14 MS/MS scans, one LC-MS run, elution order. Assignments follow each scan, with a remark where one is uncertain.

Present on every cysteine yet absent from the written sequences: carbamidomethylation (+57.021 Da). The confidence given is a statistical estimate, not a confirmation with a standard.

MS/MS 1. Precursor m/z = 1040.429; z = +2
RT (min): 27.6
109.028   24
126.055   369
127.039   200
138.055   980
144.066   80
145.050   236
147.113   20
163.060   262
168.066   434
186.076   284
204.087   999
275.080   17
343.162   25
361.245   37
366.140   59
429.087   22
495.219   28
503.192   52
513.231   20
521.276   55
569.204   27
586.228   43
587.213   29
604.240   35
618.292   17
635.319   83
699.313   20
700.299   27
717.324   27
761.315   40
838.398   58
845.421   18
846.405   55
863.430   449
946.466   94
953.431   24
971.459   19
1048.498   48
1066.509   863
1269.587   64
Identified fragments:
  147.113 y1 +K
  361.245 y3 +TL
  521.276 y4 +C
  635.319 y5 +N
  343.162 b3 +IDN
  503.192 b4 +C
  604.240 b5 +T
  717.324 b6 +L
  618.292 y5-17
  586.228 b5-18
  587.213 b5-17
  699.313 b6-18
  700.299 b6-17
  138.055 HexNAc fragment oxonium
  144.066 HexNAc fragment oxonium
  168.066 HexNAc-2H2O oxonium
  186.076 HexNAc-H2O oxonium
  204.087 HexNAc oxonium
  366.140 HexHexNAc oxonium
  863.430 Y0
  1066.509 Y1
  1269.587 Y2
  275.080 internal-NC
Leading candidate: IDN[Glycan:HexNAc2Hex5]CTLK (90%)
Chemical formula: C81H138N12O48S
From protein: B-cell receptor CD22 (Cd22, P35329)
Location: 109-115

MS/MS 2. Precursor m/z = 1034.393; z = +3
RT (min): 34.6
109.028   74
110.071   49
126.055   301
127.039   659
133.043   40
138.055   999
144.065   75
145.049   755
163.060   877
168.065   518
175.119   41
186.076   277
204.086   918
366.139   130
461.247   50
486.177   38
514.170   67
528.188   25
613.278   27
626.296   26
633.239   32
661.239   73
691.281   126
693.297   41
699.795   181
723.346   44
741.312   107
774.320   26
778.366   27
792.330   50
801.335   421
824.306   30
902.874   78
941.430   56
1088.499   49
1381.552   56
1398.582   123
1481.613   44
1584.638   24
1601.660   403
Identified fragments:
  175.119 y1 +R
  461.247 y4 +GTQ
  514.170 b4
  661.239 b5 +F
  824.306 b6 +Y
  486.177 a4
  138.055 HexNAc fragment oxonium
  144.065 HexNAc fragment oxonium
  168.065 HexNAc-2H2O oxonium
  186.076 HexNAc-H2O oxonium
  204.086 HexNAc oxonium
  366.139 HexHexNAc oxonium
  528.188 Hex2HexNAc oxonium
  699.795 Y0(2+)
  801.335 Y1(2+)
  902.874 Y2(2+)
  1398.582 Y0
  1601.660 Y1
  110.071 immonium H
  133.043 immonium C(cam)
Leading candidate: SECHFYN[Glycan:HexNAc2Hex8]GTQR (90%)
Chemical formula: C122H189N21O70S

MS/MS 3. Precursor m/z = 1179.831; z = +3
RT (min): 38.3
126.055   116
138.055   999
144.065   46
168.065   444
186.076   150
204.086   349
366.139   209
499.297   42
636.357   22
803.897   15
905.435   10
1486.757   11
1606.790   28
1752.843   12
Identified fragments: no ion series assigned
Leading candidate: unassigned

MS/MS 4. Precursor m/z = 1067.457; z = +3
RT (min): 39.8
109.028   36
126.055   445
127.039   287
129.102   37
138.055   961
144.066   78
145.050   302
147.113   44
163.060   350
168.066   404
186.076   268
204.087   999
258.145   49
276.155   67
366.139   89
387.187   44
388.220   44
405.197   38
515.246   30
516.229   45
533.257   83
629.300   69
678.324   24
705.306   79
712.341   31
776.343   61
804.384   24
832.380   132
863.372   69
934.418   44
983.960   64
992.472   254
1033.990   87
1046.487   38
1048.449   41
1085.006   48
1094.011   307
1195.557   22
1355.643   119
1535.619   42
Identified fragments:
  147.113 y1 +K
  276.155 y2 +E
  405.197 y3 +E
  533.257 y4 +Q
  705.306 y6 +GD
  776.343 y7 +A
  863.372 y8 +S
  934.418 y9 +A
  1048.449 y10 +N
  1355.643 y13 +PPL
  678.324 y13(2+)
  629.300 b6
  129.102 y1-18
  258.145 y2-18
  387.187 y3-18
  515.246 y4-18
  516.229 y4-17
  138.055 HexNAc fragment oxonium
  144.066 HexNAc fragment oxonium
  168.066 HexNAc-2H2O oxonium
  186.076 HexNAc-H2O oxonium
  204.087 HexNAc oxonium
  366.139 HexHexNAc oxonium
  992.472 Y0(2+)
  1094.011 Y1(2+)
  1195.557 Y2(2+)
Leading candidate: NGTRAEPPLNASAGDQEEK and an N-glycan of composition HexNAc2Hex5 (+1216.423 Da), position not fixed by the fragments (90%)

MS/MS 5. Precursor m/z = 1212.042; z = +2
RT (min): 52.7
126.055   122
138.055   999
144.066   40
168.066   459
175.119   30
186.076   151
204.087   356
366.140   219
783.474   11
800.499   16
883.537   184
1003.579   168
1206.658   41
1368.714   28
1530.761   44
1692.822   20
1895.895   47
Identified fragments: no ion series assigned
Leading candidate: no peptide assigned

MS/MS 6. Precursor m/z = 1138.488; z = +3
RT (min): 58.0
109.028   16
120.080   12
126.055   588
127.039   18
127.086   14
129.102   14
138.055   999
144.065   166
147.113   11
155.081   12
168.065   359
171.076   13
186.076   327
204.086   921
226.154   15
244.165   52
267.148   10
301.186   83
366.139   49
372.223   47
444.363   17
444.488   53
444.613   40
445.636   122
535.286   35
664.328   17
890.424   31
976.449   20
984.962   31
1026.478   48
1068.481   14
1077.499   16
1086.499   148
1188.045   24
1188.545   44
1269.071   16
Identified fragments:
  147.113 y1 +K
  244.165 y2 +P
  301.186 y3 +G
  372.223 y4 +A
  535.286 y5 +Y
  664.328 y6 +E
  890.424 y8 +PE
  129.102 y1-18
  226.154 y2-18
  267.148 a2
  138.055 HexNAc fragment oxonium
  144.065 HexNAc fragment oxonium
  168.065 HexNAc-2H2O oxonium
  186.076 HexNAc-H2O oxonium
  204.086 HexNAc oxonium
  366.139 HexHexNAc oxonium
  984.962 Y0(2+)
  1086.499 Y1(2+)
  1188.045 Y2(2+)
  1269.071 Y3(2+)
  127.086 internal-GP-28
  155.081 internal-GP
  120.080 immonium F
  1188.545 Y2(2+) isotope
Leading candidate: FFQNGNRTNPEEYAGPK with an N-glycan of about 1445 Da, composition not settled (90%)

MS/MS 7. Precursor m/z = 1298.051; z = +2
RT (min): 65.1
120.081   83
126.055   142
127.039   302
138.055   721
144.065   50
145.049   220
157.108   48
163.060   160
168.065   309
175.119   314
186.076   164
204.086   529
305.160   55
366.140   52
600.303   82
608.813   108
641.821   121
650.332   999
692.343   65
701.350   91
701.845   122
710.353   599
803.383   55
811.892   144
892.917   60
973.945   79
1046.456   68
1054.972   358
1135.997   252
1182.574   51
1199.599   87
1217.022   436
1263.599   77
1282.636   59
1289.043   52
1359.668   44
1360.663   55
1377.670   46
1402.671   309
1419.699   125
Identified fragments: no ion series assigned
Leading candidate: no confident match

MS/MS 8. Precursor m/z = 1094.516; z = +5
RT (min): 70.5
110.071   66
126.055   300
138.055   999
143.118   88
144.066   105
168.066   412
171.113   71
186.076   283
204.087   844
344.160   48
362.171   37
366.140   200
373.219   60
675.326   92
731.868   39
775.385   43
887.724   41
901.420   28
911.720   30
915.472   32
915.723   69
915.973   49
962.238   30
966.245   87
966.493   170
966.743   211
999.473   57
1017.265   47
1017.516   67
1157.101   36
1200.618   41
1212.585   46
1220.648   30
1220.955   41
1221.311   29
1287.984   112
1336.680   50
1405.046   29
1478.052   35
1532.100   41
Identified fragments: no ion series assigned
Leading candidate: no reliable match

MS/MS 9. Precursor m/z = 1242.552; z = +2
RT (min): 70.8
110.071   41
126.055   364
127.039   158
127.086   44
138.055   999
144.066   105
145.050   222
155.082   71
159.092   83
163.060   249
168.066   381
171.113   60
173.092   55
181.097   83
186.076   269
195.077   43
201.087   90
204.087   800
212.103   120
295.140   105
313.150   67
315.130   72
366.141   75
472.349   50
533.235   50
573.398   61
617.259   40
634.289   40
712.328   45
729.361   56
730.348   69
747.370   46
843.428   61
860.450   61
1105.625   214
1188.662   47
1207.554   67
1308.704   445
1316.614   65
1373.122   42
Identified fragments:
  472.349 y4
  573.398 y5 +T
  533.235 b5
  634.289 b6 +T
  747.370 b7 +L
  860.450 b8 +L
  617.259 b6-17
  729.361 b7-18
  730.348 b7-17
  843.428 b8-17
  138.055 HexNAc fragment oxonium
  144.066 HexNAc fragment oxonium
  168.066 HexNAc-2H2O oxonium
  186.076 HexNAc-H2O oxonium
  204.087 HexNAc oxonium
  366.141 HexHexNAc oxonium
  1105.625 Y0
  1308.704 Y1
  173.092 internal-AE-28
  201.087 internal-AE
  315.130 internal-AEN
Leading candidate: AAEN[Glycan:HexNAc2Hex6]FTLLVK (90%)
Chemical formula: C103H170N14O55
From protein: P2X purinoceptor 4 (P2rx4, Q9JJX6)
Location: 181-190

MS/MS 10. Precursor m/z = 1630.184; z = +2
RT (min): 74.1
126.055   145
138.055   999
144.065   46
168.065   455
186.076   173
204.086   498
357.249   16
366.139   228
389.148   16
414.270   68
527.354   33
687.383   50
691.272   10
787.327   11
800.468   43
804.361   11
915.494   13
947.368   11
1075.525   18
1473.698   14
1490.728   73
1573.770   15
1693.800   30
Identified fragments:
  357.249 y3 +PLK
  414.270 y4 +G
  527.354 y5 +I
  687.383 y6 +C
  800.468 y7 +L
  915.494 y8 +D
  1075.525 y9 +C
  691.272 b6
  804.361 b7 +L
  787.327 b7-17
  138.055 HexNAc fragment oxonium
  144.065 HexNAc fragment oxonium
  168.065 HexNAc-2H2O oxonium
  186.076 HexNAc-H2O oxonium
  204.086 HexNAc oxonium
  366.139 HexHexNAc oxonium
  1490.728 Y0
  1693.800 Y1
  389.148 internal-LCD
Leading candidate: NSTLCDLCIGPLK, glycosylated (about 1769 Da of glycan, composition uncertain) (90%)

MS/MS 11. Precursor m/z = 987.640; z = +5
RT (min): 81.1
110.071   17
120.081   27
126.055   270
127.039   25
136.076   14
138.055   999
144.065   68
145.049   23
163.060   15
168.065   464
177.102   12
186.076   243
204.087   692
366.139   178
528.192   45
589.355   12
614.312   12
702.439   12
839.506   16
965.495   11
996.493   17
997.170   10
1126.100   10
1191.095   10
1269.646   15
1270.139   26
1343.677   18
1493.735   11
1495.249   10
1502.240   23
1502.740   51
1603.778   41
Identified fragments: no ion series assigned
Leading candidate: not identified

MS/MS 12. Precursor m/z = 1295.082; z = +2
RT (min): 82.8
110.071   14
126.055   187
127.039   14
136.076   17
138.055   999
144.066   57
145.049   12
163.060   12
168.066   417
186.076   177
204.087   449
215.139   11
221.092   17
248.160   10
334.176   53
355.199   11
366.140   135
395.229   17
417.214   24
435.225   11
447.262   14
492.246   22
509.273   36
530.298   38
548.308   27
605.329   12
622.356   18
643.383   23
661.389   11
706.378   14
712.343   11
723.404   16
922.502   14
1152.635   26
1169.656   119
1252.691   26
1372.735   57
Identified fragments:
  248.160 y2 +TK
  395.229 y3 +F
  509.273 y4 +N
  622.356 y5 +L
  723.404 y6 +T
  221.092 b2 +GY
  334.176 b3 +L
  447.262 b4 +L
  548.308 b5 +T
  661.389 b6 +L
  922.502 b8 +NF
  492.246 y4-17
  605.329 y5-17
  706.378 y6-17
  530.298 b5-18
  643.383 b6-18
  138.055 HexNAc fragment oxonium
  144.066 HexNAc fragment oxonium
  168.066 HexNAc-2H2O oxonium
  186.076 HexNAc-H2O oxonium
  204.087 HexNAc oxonium
  366.140 HexHexNAc oxonium
  1169.656 Y0
  1372.735 Y1
  215.139 internal-LT
  136.076 immonium Y
Leading candidate: GYLLTLN[Glycan:HexNAc3Hex5]FTK (90%)
Chemical formula: C110H177N15O55
From protein: Lysosome-associated membrane glycoprotein 1 (Lamp1, P11438)
Location: 91-100

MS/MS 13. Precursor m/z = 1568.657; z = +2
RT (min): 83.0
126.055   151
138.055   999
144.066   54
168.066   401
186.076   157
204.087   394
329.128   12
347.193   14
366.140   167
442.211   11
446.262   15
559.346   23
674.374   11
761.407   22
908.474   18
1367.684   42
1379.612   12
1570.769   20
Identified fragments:
  347.193 y3 +AEK
  446.262 y4 +V
  559.346 y5 +L
  674.374 y6 +D
  761.407 y7 +S
  908.474 y8 +F
  329.128 b3-18
  442.211 b4-18
  138.055 HexNAc fragment oxonium
  144.066 HexNAc fragment oxonium
  168.066 HexNAc-2H2O oxonium
  186.076 HexNAc-H2O oxonium
  204.087 HexNAc oxonium
  366.140 HexHexNAc oxonium
  1367.684 Y0
  1570.769 Y1
Leading candidate: NMTLFSDLVAEK, glycosylated (about 1769 Da of glycan, composition uncertain) (90%)

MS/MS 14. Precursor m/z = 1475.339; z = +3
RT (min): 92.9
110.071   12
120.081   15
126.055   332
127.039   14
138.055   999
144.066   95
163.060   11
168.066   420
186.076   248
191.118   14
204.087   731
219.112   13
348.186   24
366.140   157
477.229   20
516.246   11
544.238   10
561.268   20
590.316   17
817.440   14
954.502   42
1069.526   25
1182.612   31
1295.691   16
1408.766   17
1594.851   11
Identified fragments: no ion series assigned
Leading candidate: not identified

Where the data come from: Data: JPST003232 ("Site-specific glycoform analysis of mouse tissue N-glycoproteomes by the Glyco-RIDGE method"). Origin (species): Mus musculus. Experimental condition: material: spleen. The peptides come from proteins digested with trypsin. The mass spectrometer used for acquisition was LTQ Orbitrap Velos.